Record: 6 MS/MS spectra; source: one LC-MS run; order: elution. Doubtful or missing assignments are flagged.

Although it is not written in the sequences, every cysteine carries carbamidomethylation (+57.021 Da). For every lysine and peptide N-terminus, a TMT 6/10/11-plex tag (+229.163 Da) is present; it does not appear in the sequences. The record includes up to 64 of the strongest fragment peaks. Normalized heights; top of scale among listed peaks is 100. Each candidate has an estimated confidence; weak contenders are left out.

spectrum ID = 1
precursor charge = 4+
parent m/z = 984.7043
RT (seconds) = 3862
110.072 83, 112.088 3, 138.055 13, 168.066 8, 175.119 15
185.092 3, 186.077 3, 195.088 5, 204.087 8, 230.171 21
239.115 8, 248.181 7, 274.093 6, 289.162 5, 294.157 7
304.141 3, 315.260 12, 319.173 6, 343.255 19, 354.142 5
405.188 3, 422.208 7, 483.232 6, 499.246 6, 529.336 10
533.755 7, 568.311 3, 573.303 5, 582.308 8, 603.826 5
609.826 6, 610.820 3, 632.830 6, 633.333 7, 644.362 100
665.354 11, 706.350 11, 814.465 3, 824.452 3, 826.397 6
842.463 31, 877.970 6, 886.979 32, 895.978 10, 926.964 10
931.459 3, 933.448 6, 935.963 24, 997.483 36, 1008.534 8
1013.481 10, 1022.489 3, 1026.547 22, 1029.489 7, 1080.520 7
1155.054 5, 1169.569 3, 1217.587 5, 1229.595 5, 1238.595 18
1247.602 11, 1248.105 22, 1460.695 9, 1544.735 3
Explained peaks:
  644.362 b3
  110.072 Imm-H
  997.483 y11
  842.463 b5
  1026.547 b7
  230.171 whole tag
  343.255 b1
  175.119 y1
  315.260 a1
  706.350 y8
  1013.481 y22-H3PO4++
  529.336 b2
  1460.695 y16
  1008.534 b7-H2O
  582.308 b8++
  239.115 internal HT
  1080.520 y12-H2O
  633.333 b9++ isotope
  422.208 y9++
  483.232 internal PGRGD
  632.830 b9++
  499.246 y11++
  573.303 b8-H2O++
  195.088 internal GH
  185.092 internal PS
  112.088 Imm-R-NH3
  814.465 a5
  824.452 b5-H2O
  1169.569 y13
Match: IWDPTPSHTPAGAAT(+79.97)PGRGDT(+79.97)PGHATPGHGGATSSAR
How sure: outside chance
Could also be: IWDPTPSHT(+79.97)PAGAAT(+79.97)PGRGDTPGHATPGHGGATSSAR [outside chance]; IWDPTPSHT(+79.97)PAGAATPGRGDT(+79.97)PGHATPGHGGATSSAR [outside chance]; IWDPTPSHTPAGAAT(+79.97)PGRGDTPGHAT(+79.97)PGHGGATSSAR [outside chance]

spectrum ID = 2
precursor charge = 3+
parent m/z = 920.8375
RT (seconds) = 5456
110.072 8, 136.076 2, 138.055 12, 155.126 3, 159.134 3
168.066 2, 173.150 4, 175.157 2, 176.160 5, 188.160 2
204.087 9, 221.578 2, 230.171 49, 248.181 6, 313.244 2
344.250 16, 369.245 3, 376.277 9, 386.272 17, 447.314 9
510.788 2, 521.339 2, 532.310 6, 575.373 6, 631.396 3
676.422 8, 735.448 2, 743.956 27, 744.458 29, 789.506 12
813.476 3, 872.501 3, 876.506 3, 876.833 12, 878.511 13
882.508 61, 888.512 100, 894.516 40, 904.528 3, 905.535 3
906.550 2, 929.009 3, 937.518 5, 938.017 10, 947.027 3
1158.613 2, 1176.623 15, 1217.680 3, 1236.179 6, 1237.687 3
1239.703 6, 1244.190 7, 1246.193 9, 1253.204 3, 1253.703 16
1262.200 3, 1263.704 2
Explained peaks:
  230.171 whole tag
  744.458 y9++ isotope
  743.956 y9++
  386.272 b1
  1176.623 b9-H3PO4
  789.506 y5
  938.017 b13-H3PO4++ isotope
  447.314 y2
  376.277 y1
  676.422 y4
  575.373 y3
  532.310 b2-NH3
  937.518 b13-H3PO4++
  631.396 y7++
  904.528 y6
  136.076 Imm-Y
  735.448 y9-NH3++
  521.339 a2
  510.788 b7++
Match: RYPSSISSS(+79.97)PQKDLTQAK
How sure: favoured
Could also be: RYPSSISS(+79.97)SPQKDLTQAK [outside chance]

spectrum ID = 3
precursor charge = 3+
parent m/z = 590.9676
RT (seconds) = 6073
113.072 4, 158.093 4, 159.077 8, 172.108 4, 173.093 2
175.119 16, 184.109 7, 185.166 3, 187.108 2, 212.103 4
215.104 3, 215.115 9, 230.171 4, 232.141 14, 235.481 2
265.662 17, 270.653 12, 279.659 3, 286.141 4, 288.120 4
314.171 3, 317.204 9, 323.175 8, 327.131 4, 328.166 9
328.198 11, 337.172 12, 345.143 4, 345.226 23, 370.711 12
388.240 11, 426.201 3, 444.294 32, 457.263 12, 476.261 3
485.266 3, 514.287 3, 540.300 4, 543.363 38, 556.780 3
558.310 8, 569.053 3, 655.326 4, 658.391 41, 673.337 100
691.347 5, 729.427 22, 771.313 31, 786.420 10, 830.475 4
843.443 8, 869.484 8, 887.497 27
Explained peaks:
  673.337 b5-H3PO4
  658.391 y6
  543.363 y5
  444.294 y4
  771.313 b5
  887.497 y9
  345.226 y3
  729.427 y7
  175.119 y1
  232.141 y2
  457.263 b3-H3PO4
  328.198 y3-NH3
  388.240 b2
  786.420 b6-H3PO4
  215.115 y2-NH3
  317.204 b1
  843.443 b7-H3PO4
  869.484 y9-H2O
  159.077 internal GT
  558.310 y11++
  830.475 y8
  230.171 whole tag
  158.093 y1-NH3
  286.141 internal DLG
  288.120 internal TAD
  345.143 internal GTAD
  215.104 internal DV
  314.171 internal DVV
  187.108 internal DV-CO
  173.093 internal TA
Match: SAS(+79.97)TDLGTADVVLGR
How sure: favoured
Could also be: SAST(+79.97)DLGTADVVLGR [outside chance]

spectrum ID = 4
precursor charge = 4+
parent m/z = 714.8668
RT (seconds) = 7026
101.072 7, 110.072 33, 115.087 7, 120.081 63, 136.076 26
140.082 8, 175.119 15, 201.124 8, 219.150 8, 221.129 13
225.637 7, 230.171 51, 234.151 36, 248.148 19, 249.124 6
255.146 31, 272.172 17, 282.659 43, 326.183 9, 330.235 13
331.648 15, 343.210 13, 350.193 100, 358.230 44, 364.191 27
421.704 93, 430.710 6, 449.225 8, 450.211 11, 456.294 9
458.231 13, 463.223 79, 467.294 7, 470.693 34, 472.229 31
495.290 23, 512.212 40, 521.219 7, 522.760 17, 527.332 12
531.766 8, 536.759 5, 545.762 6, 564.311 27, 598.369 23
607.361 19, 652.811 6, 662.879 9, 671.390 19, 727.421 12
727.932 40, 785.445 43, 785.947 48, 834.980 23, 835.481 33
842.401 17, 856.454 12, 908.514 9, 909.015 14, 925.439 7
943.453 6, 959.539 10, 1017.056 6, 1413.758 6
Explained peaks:
  421.704 b5-H3PO4++
  463.223 internal DTFV
  120.081 Imm-F
  230.171 whole tag
  785.947 y12++ isotope
  358.230 b1
  785.445 y12++
  282.659 b3-H3PO4++
  727.932 y11++
  512.212 b6-H2O++
  470.693 b5++
  835.481 y13++ isotope
  110.072 Imm-H
  472.229 b6-H3PO4++
  255.146 y2-NH3
  364.191 b4-H3PO4++
  564.311 b3-H3PO4
  136.076 Imm-Y
  834.980 y13++
  495.290 b2
  598.369 y6
  671.390 y10++
  607.361 y9++
  248.148 b2++
  842.401 b5-H3PO4
  272.172 y2
  175.119 y1
  331.648 b3++
  909.015 y14++ isotope
  330.235 a1
  221.129 internal TF-CO
  343.210 y3
  527.332 y5
  856.454 y8
  662.879 y10-NH3++
  908.514 y14++
  456.294 y4
  326.183 y3-NH3
  521.219 b6++
  467.294 a2
  101.072 Imm-Q
  943.453 b6-H3PO4
  545.762 b7-H3PO4++
  652.811 b9-H3PO4++
  249.124 internal TF
Match: QHS(+79.97)YDTFVDLQKEEAALAPR
How sure: secure
Mass error: +4.2 ppm
Matched intensity: 80%

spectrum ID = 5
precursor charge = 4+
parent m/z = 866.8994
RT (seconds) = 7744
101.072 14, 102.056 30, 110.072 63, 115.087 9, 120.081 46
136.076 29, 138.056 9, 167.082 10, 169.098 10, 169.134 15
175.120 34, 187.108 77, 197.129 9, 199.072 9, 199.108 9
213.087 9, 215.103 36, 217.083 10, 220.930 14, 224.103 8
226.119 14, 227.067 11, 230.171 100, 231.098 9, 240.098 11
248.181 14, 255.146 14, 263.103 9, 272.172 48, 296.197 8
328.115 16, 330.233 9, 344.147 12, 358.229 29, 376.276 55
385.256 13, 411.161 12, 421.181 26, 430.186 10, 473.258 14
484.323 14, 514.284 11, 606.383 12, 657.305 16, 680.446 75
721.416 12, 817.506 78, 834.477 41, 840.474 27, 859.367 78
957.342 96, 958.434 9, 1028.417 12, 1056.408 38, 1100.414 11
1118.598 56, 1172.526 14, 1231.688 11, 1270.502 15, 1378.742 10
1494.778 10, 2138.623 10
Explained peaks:
  230.171 whole tag
  957.342 b6
  859.367 b6-H3PO4
  817.506 y7
  187.108 internal DV-CO
  680.446 y6
  110.072 Imm-H
  1118.598 y10
  272.172 y2
  120.081 Imm-F
  1056.408 b7
  215.103 internal DV
  175.120 y1
  102.056 Imm-E
  358.229 b1
  657.305 b4-H3PO4
  1270.502 b9
  169.134 internal PV-CO
  255.146 y2-NH3
  473.258 b2
  484.323 y4
  101.072 Imm-Q
  1172.526 b9-H3PO4
  385.256 y3
  1028.417 a7
  344.147 internal DVE
  1231.688 y11
  217.083 internal DT
  1378.742 y12
  199.072 internal DT-H2O
  958.434 b7-H3PO4
  213.087 internal TE-H2O
  197.129 internal PV
  263.103 internal DF
  330.233 a1
  231.098 internal TE
  296.197 internal PVV
Match: QDS(+79.97)DSDVVDVEDTEQDFIGEDHPVVIPR
How sure: probable
Could also be: QDSDS(+79.97)DVVDVEDTEQDFIGEDHPVVIPR [outside chance]
Mass error: +5.1 ppm
Matched intensity: 74%
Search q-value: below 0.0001

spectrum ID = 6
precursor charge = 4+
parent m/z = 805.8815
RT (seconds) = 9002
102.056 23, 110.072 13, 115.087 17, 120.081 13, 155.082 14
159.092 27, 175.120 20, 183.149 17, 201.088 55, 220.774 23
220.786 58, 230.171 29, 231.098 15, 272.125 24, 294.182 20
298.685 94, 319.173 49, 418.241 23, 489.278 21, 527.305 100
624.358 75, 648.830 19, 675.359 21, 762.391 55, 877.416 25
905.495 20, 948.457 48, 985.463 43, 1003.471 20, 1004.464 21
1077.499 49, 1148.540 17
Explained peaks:
  527.305 b3-H3PO4
  624.358 b4-H3PO4
  762.391 y7
  201.088 internal EA
  319.173 y3
  1077.499 y10
  948.457 y9
  985.463 b7-H2O
  230.171 whole tag
  159.092 Imm-W
  877.416 y8
  272.125 internal EAA
  418.241 y4
  102.056 Imm-E
  489.278 y5
  675.359 y6
  1003.471 b7
  175.120 y1
  905.495 b7-H3PO4
  1148.540 y11
  231.098 internal TE
Match: LDS(+79.97)PPPSPITEASEAAEAAEADSWAVSGR
How sure: secure
Mass error: +4.9 ppm
Matched intensity: 71%
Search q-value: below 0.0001

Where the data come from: The origin of the sample is Mus musculus. Phosphoproteomics of mouse models of neurodegeneration (CK-p25, 5XFAD, Tau P301S) in hippocampus and cortex, compared with wild-type or control mice. TMT-multiplexed peptides were enriched for phosphotyrosine, MAPK/CDK substrate motifs or global phosphopeptides. Urea lysis, trypsin digestion, TMT 6/10-plex labelling, pTyr IP plus IMAC, pSer/pThr motif IP, high-pH fractionation, Fe-NTA; nanoLC-MS/MS on Q Exactive Plus/HF-X Orbitrap, HCD. Conditions of this sample: method: TMT labelled, phosphopeptide enrichment, LC-MS/MS. Protease: trypsin. Frag. method: HCD.